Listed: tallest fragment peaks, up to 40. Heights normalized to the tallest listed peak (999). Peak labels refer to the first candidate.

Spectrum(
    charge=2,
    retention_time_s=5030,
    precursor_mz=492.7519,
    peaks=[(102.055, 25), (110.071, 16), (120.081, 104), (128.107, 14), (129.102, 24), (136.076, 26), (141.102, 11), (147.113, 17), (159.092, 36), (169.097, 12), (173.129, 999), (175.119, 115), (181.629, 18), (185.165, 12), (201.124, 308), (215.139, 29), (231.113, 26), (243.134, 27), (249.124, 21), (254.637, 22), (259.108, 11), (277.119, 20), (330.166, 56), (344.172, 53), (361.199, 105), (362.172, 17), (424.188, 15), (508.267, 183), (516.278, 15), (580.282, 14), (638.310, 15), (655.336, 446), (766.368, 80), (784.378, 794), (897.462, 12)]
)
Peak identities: immonium E 102.055, immonium F 120.081, immonium W 159.092, a_2 173.129, y_1 175.119, b_2 201.124, int(LE-CO) 215.139, int(LE) 243.134, int(EF-CO) 249.124, int(EF-H2O) 259.108, int(EF) 277.119, b_3 330.166, y_2-NH3 344.172, y_2 361.199, int(EFF) 424.188, y_3 508.267, y_4-NH3 638.310, y_4 655.336, y_5-H2O 766.368, y_5 784.378, y_6 897.462
Sequence: SLEFFWR, 99%
Error: +2.8 ppm
Intensity explained: 93%
Cleavages seen: 6 of 6
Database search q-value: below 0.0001
Precursor neutral mass: 983.489 Da

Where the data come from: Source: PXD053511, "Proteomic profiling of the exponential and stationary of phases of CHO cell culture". Taxon: Cricetulus griseus. Cells treated briefly with cycloheximide, pelleted, RIPA lysis with sonication, semi-automated SP3 tryptic digestion; nano-LC C18 (50 cm PepMap) 140 min gradient, Orbitrap Eclipse positive-mode DDA with HCD, Orbitrap MS2. Digest: trypsin. MS instrument: Orbitrap Eclipse | fragmentation: HCD.